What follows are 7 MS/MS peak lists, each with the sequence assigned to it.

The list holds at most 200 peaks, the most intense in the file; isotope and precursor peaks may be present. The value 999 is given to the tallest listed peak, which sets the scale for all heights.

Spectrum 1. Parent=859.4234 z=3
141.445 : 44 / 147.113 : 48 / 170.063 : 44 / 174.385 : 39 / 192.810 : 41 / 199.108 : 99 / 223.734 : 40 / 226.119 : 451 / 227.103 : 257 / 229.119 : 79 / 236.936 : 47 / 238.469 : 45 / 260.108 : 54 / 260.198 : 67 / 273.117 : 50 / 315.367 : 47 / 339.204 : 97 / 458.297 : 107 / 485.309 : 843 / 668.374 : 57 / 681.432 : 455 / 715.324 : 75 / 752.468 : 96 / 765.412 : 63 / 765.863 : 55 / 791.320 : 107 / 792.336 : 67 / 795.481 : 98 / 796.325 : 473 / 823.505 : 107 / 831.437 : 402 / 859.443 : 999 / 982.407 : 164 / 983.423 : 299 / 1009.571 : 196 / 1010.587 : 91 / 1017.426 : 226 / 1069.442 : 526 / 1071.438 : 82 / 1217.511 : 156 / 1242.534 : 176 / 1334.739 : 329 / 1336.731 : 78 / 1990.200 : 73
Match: ASKDEEMPEPQPEVDAAAPVPQIK - strong
Molecular formula: C111H178N28O40S
Intensity explained: 35%
Organism: Trichoplusia ni
Fragment ions:
m/z 147.113: y1
m/z 260.198: y2
m/z 485.309: y4
m/z 681.432: y6
m/z 752.468: y7
m/z 823.505: y8
m/z 1009.571: y10
m/z 1334.739: y13
m/z 791.320: b7
m/z 1017.426: b9
m/z 1242.534: b11
m/z 339.204: PQI internal

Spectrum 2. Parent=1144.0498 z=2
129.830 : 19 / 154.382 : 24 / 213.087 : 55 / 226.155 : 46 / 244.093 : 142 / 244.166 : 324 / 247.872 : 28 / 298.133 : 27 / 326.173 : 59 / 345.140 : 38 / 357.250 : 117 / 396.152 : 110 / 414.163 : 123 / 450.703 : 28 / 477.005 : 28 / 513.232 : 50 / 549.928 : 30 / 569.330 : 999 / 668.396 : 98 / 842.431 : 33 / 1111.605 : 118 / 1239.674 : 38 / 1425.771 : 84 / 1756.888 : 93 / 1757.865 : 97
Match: NETSVSEDSVQSDQLVPDLPK - very strong
Molecular formula: C95H155N25O40
Intensity explained: 85%
Organism: Trichoplusia ni
Fragment ions:
m/z 244.166: y2
m/z 357.250: y3
m/z 569.330: y5
m/z 668.396: y6
m/z 1111.605: y10
m/z 1239.674: y11
m/z 1425.771: y13
m/z 1756.888: y16
m/z 244.093: b2
m/z 345.140: b3
m/z 226.155: y2-H2O
m/z 414.163: b4-H2O
m/z 513.232: b5-H2O
m/z 213.087: PD internal
m/z 326.173: PDL internal

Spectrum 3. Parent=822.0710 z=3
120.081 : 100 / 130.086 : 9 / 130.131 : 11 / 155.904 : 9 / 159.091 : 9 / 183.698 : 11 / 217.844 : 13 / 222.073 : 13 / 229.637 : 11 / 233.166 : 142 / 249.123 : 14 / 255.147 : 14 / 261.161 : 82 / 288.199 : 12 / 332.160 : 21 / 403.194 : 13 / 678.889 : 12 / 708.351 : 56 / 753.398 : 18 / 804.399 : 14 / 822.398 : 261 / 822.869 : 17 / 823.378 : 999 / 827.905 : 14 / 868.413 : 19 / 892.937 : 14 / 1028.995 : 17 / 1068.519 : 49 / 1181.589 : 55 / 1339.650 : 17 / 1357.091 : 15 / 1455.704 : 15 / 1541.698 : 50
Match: FIFTTAELSDSALAEDHNNIQK - strong
Molecular formula: C108H166N28O38
Intensity explained: 28%
Organism: Trichoplusia ni
Fragment ions:
m/z 753.398: y6
m/z 868.413: y7
m/z 1068.519: y9
m/z 1181.589: y10
m/z 1339.650: y12
m/z 1541.698: y14
m/z 827.905: y15 2+
m/z 1028.995: y19 2+
m/z 261.161: b2
m/z 130.086: y1-NH3
m/z 233.166: a2
m/z 249.123: FT internal
m/z 120.081: imm(F)

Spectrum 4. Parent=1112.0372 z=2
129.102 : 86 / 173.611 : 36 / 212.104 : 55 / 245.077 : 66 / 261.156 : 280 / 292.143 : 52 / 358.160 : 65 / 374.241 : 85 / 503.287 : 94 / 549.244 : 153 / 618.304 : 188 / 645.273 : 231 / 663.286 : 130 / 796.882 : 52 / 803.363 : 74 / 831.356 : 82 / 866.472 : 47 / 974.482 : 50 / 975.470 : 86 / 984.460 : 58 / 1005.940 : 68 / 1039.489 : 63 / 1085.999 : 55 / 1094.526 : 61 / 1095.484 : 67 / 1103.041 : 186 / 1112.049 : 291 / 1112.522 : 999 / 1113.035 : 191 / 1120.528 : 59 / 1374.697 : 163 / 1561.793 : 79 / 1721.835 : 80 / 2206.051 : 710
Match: EGAGPHNWGTLKDEIDELNK - strong
Molecular formula: C96H147N27O34
Intensity explained: 41%
Organism: Trichoplusia ni
Fragment ions:
m/z 261.156: y2
m/z 374.241: y3
m/z 503.287: y4
m/z 618.304: y5
m/z 975.470: y8
m/z 1374.697: y12
m/z 549.244: b6
m/z 663.286: b7
m/z 1120.528: b11
m/z 129.102: y1-H2O
m/z 974.482: y17-H2O 2+
m/z 645.273: b7-H2O
m/z 831.356: b8-H2O
m/z 1103.041: p-H2O 2+
m/z 245.077: DE internal
m/z 292.143: GPH internal
m/z 358.160: DEI internal

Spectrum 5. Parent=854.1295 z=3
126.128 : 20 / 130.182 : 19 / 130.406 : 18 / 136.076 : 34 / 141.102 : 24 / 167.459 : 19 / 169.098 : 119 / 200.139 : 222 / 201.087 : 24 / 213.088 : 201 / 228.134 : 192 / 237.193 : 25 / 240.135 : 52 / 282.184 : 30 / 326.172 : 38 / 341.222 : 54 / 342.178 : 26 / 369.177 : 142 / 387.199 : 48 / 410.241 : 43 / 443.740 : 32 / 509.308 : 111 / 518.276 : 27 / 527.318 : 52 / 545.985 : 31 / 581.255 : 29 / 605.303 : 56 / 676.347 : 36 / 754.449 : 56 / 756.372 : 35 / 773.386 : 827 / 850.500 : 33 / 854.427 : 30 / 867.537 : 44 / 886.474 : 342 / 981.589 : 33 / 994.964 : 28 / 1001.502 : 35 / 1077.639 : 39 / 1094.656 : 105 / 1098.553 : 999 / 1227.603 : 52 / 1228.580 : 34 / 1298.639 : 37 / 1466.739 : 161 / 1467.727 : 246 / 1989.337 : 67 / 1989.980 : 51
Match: NIISVLNLNIPAAEPDLPASSQQR - very strong
Molecular formula: C111H186N32O37
Intensity explained: 88%
Organism: Trichoplusia ni
Fragment ions:
m/z 518.276: y4
m/z 605.303: y5
m/z 676.347: y6
m/z 773.386: y7
m/z 387.199: y7 2+
m/z 886.474: y8
m/z 443.740: y8 2+
m/z 1001.502: y9
m/z 1098.553: y10
m/z 1227.603: y11
m/z 1298.639: y12
m/z 1466.739: y14
m/z 228.134: b2
m/z 341.222: b3
m/z 527.318: b5
m/z 754.449: b7
m/z 867.537: b8
m/z 981.589: b9
m/z 1094.656: b10
m/z 756.372: y7-NH3
m/z 410.241: b4-H2O
m/z 509.308: b5-H2O
m/z 850.500: b8-NH3
m/z 1077.639: b10-NH3
m/z 200.139: a2
m/z 141.102: PA-CO internal
m/z 169.098: PA internal
m/z 201.087: AE internal
m/z 213.088: PD internal
m/z 240.135: PAA internal
m/z 282.184: IPA internal
m/z 326.172: PDL internal
m/z 342.178: NLN internal
m/z 369.177: PAAE internal
m/z 581.255: PAAEPD internal

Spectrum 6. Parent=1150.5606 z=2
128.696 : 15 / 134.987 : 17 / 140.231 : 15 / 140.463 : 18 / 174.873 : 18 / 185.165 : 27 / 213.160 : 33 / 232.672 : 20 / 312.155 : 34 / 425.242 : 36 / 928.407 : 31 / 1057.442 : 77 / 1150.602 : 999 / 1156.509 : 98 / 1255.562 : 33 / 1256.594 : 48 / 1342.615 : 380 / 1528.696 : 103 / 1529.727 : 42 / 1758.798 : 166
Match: IVETVTESVSVVESSEFSESR - strong
Molecular formula: C97H158N24O40
Intensity explained: 45%
Organism: Trichoplusia ni
Fragment ions:
m/z 928.407: y8
m/z 1057.442: y9
m/z 1156.509: y10
m/z 1255.562: y11
m/z 1342.615: y12
m/z 1528.696: y14
m/z 1758.798: y16
m/z 213.160: b2
m/z 425.242: b4-H2O
m/z 185.165: a2

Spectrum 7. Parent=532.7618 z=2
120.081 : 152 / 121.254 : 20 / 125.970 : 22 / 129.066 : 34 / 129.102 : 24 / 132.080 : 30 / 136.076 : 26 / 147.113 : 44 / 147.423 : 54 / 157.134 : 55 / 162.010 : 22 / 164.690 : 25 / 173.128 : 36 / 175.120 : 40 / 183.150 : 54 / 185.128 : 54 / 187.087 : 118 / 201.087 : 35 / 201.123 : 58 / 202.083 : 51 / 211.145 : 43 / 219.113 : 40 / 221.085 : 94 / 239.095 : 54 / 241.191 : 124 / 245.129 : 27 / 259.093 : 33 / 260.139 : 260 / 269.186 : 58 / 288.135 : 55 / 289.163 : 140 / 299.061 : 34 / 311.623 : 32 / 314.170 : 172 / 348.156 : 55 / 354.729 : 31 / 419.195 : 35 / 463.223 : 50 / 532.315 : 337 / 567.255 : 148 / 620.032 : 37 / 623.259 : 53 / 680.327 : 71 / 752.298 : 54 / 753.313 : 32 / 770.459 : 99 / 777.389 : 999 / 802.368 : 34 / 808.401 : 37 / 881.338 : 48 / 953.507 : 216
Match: TWPLYDNR - strong
Molecular formula: C49H69N13O14
Intensity explained: 40%
Organism: Trichoplusia ni
Fragment ions:
m/z 175.120: y1
m/z 289.163: y2
m/z 567.255: y4
m/z 777.389: y6
m/z 288.135: b2
m/z 260.139: a2
m/z 183.150: PL-CO internal
m/z 211.145: PL internal
m/z 136.076: imm(Y)

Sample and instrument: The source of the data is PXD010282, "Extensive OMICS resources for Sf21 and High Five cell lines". Organisms in this study: Spodoptera frugiperda and Trichoplusia ni. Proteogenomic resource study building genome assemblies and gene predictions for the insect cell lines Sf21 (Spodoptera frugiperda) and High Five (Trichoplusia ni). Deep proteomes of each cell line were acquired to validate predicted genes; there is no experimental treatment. Proteolysis: trypsin. Fragments with a clear isotope pattern were recalculated as singly charged ions.